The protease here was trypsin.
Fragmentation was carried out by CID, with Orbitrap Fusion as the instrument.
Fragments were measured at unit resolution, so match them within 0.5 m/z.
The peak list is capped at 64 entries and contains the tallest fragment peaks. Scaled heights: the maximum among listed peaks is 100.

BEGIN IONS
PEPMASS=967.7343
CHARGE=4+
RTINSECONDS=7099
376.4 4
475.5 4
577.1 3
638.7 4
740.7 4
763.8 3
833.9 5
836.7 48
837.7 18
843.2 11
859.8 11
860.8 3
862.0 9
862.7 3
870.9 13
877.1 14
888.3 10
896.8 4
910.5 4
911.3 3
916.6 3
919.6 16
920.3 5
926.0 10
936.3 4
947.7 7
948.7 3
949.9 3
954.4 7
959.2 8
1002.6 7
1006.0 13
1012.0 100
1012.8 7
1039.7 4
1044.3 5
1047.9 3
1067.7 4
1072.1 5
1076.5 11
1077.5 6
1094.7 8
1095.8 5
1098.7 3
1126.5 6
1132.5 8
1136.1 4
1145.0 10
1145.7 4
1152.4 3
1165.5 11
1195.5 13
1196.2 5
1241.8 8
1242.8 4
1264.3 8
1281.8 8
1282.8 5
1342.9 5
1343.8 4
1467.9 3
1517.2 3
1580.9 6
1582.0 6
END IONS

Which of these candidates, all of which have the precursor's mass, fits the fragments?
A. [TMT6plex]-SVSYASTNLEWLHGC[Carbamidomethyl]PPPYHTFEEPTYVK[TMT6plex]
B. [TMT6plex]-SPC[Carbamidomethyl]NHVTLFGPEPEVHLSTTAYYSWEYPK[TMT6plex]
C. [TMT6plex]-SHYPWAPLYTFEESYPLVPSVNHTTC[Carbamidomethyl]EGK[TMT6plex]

Which one? A, [TMT6plex]-SVSYASTNLEWLHGC[Carbamidomethyl]PPPYHTFEEPTYVK[TMT6plex]. Count of matched b and y ions: 27 for A, 13 for B and 5 for C.

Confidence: 0.99
Identified fragments:
- 376.4: y(1)
- 638.7: y(3)
- 740.7: y(10) 2+
- 836.7: y(5)
- 837.7: y(5) iso1
- 843.2: b(20) 3+
- 859.8: b(13) 2+
- 870.9: y(12) 2+ or b(21)-H2O 3+
- 888.3: b(14) 2+
- 947.7: y(6)-H2O
- 1039.7: b(8)
- 1047.9: y(15) 2+
- 1094.7: y(7)
- 1095.8: y(7) iso1
- 1145.0: y(17) 2+
- 1195.5: b(19) 2+
- 1241.8: y(8)
- 1242.8: y(8) iso1
- 1281.8: b(10)
- 1282.8: b(10) iso1
- 1342.9: y(9)
- 1343.8: y(9) iso1
- 1467.9: b(11)
- 1580.9: b(12)
- 1582.0: b(12) iso1